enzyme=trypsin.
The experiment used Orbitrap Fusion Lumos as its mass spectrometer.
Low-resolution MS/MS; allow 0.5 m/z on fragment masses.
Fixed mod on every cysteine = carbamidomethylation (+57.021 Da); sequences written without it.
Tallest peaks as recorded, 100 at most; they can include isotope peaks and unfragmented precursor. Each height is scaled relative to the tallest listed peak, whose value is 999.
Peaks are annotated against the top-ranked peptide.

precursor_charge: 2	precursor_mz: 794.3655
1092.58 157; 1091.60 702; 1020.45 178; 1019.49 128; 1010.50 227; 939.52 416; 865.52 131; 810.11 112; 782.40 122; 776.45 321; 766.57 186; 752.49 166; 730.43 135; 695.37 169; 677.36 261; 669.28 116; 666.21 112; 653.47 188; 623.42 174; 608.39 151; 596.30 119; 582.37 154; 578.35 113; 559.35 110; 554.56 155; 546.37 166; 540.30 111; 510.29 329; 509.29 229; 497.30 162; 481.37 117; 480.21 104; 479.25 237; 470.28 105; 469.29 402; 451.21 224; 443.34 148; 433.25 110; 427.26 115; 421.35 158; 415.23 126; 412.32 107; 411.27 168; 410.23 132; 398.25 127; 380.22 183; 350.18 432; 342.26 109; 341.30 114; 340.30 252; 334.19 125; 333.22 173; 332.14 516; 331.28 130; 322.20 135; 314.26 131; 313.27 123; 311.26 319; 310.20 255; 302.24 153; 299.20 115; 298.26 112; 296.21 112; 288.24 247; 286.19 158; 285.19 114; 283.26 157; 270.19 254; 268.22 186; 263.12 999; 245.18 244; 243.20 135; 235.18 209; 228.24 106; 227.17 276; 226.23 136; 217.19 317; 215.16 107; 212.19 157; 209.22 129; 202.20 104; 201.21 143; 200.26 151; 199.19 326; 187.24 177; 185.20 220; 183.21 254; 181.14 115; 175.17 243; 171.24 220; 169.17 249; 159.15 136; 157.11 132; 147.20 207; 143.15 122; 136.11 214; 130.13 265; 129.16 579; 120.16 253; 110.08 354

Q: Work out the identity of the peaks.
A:
147.20 → y1
310.20 → y2
510.29 → y4
623.42 → y5
752.49 → y6
865.52 → y7
1091.60 → y9
263.12 → b2
350.18 → b3
497.30 → b4
129.16 → y1-H2O
245.18 → b2-H2O
332.14 → b3-H2O
479.25 → b4-H2O
235.18 → a2
322.20 → a3
120.16 → imm F
136.11 → imm Y
480.21 → b4-H2O M+1
1092.58 → y9 M+1

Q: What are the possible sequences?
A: {"M[+15.9949]DSFPEIEIAEYK": 0.99}

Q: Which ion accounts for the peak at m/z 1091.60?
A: The ion y9 accounts for m/z 1091.60: the last 9 residues (PEIEIAEYK), charge 1+.

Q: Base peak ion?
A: The peak at m/z 263.12 belongs to b2, i.e. the first 2 residues (MD), charge 1+.

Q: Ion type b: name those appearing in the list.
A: b2, b3 and b4.

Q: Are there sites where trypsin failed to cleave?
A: No, none.